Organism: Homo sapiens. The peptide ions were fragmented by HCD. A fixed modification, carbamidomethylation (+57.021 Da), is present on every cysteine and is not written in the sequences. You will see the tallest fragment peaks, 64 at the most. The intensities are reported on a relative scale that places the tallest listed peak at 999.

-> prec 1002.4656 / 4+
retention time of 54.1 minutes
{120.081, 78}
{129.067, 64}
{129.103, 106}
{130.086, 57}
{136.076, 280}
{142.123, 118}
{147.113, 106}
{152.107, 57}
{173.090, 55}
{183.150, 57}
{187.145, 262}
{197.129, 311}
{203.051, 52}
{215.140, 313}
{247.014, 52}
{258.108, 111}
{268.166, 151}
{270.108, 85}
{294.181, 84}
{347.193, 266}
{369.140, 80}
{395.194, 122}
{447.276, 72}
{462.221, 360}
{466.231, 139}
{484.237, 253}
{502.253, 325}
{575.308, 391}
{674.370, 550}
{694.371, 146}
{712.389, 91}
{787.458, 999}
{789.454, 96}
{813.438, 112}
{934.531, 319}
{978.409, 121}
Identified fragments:
120.081: imm(F)
129.103: y1-H2O
130.086: y1-NH3
136.076: imm(Y)
147.113: y1
173.090: b2
187.145: int LT-CO
197.129: int LT-H2O
215.140: int LT
258.108: int EQ
347.193: y3
462.221: y4
575.308: y5
674.370: y6
787.458: y7
813.438: b8
934.531: y8
Best match: TASEPLTLEQEYAMQCSWQEDADKCTFIVLDAEK
Posterior probability: 0.85
Alternative assignments: -
Modified residues: only the fixed ones
Chemical formula: C172H264N42O62S3
Protein: Alpha/beta-tubulin-N-acetyltransferase 9 (NAT9, Q9BTE0)
Residues: 41-74
Protein's organism: Homo sapiens
Neutral mass: 4005.833 Da
Order taken from the database: T1-A2, S3-L8, E9-T26, A32-E33